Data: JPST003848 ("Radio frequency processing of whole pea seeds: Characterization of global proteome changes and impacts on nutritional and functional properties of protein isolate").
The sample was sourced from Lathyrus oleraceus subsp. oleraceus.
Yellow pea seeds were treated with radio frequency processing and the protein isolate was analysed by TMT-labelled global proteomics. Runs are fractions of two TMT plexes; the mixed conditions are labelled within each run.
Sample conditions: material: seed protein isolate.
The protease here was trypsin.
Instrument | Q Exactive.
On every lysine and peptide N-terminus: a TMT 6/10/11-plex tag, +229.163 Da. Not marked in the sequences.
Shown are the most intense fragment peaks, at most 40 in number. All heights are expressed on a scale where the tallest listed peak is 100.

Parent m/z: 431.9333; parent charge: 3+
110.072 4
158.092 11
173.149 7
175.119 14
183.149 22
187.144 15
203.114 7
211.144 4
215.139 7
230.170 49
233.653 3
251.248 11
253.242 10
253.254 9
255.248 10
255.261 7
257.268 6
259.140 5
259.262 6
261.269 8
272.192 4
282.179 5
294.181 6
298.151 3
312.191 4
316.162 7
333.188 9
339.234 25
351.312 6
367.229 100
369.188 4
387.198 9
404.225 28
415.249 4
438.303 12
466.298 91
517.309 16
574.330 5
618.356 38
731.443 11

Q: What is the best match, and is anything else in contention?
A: {"HVPITIAGTR": "confident, 99%"}

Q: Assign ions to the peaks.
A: y1 (175.119), y3 (333.188), y4 (404.225), y5 (517.309), y6 (618.356), y7 (731.443), b1 (367.229), b2 (466.298), b2(2+) (233.653), b3(2+) (282.179), y1-NH3 (158.092), y2-NH3 (259.140), y3-NH3 (316.162), y4-NH3 (387.198), a1 (339.234), a2 (438.303), internal PI-CO (183.149), internal IT-CO (187.144), internal PI (211.144), internal IT (215.139), internal PIT-H2O (294.181), internal PIT (312.191), imm H (110.072), cleaved tag (230.170)

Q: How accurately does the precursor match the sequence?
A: Taking 431.9329 as the calculated m/z, the error equals +1.0 ppm.

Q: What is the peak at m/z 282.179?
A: m/z 282.179 is identified as b3(2+), representing the first 3 residues (HVP), charge 2+.

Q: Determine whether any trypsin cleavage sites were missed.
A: No, none.

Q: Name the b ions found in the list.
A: b1, b2 and b3.